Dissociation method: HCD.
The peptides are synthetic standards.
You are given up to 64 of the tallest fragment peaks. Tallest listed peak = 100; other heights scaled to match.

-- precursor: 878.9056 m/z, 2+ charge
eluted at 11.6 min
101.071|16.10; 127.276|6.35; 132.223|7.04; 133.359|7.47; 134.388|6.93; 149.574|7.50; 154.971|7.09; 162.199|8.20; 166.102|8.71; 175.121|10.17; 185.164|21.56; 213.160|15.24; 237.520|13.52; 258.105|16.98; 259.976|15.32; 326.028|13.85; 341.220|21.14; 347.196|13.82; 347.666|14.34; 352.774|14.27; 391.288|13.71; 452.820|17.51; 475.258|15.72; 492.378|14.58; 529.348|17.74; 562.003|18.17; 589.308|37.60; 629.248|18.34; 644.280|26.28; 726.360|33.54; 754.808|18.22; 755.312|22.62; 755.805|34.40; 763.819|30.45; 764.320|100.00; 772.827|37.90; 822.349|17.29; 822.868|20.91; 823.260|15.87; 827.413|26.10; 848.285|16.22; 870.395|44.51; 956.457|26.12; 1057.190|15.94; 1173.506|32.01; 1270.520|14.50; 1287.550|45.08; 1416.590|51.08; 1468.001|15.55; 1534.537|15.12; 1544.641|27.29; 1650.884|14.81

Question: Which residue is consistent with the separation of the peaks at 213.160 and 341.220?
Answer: A gap of 128.060 fits glutamine (Q), residue mass 128.059.

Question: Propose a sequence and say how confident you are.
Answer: IVQENGC[Carbamidomethyl]ETHNQTAR [0.99]

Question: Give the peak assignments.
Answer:
mz,ion
101.071,Q immonium
175.121,y1
185.164,a2
213.160,b2
341.220,b3
475.258,y4
589.308,y5
644.280,y11++
726.360,y6
763.819,y13-H2O++
764.320,y13-NH3++
772.827,y13++
827.413,y7
870.395,p-NH3++
956.457,y8
1173.506,y10
1270.520,y11-NH3
1287.550,y11
1416.590,y12
1544.641,y13

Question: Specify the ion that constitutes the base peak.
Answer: Identity of m/z 764.320: y13-NH3++ - the last 13 residues (QENGCETHNQTAR), charge 2+ after loss of ammonia.

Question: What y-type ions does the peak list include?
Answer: y1, y4, y5, y6, y7, y8, y10, y11, y12 and y13.

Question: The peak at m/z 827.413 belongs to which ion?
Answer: Ion y7 is the peak at m/z 827.413: the last 7 residues (THNQTAR), charge 1+.